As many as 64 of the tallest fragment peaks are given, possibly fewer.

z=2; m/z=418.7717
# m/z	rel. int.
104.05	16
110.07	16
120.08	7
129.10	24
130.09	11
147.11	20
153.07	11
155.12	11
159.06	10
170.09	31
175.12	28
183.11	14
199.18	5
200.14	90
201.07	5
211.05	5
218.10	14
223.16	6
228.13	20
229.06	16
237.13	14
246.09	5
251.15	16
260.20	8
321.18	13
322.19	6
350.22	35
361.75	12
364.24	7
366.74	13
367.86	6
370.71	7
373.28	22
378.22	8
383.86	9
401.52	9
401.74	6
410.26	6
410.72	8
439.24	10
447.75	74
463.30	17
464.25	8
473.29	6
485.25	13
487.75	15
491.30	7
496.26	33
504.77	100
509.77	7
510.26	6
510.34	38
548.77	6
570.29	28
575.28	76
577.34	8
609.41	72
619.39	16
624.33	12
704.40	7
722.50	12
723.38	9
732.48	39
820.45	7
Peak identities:
110.07 Imm-H
129.10 y(1)-H2O
130.09 y(1)-NH3
147.11 y(1)
200.14 a(2)
228.13 b(2)
260.20 y(2)
350.22 LVH internal
361.75 y(6) 2+
364.24 HLL internal
373.28 y(3)
410.26 parent-NH3 2+
463.30 LVHL internal
464.25 b(4)
510.34 y(4)
577.34 b(5)
609.41 y(5)
722.50 y(6)
Top hit: NLVHLLK, 99%
Elemental formula: C39H69N11O9
Monoisotopic mass: 835.5280 Da
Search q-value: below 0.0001
From protein: ABC transporter related (Amuc_1168, B2URA8)
Location: 178-184
Taxon: Akkermansia muciniphila
Observed mass: 835.529 Da

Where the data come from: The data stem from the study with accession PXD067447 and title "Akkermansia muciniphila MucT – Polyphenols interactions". Organism: Akkermansia muciniphila ATCC BAA-835. Sample details: strain: MucT (ATCC BAA-835); material: cells; medium: basal medium; treatment: vehicle control; time: 12 h. Proteolysis: trypsin. Instrument: Orbitrap Exploris 480; fragmentation: HCD.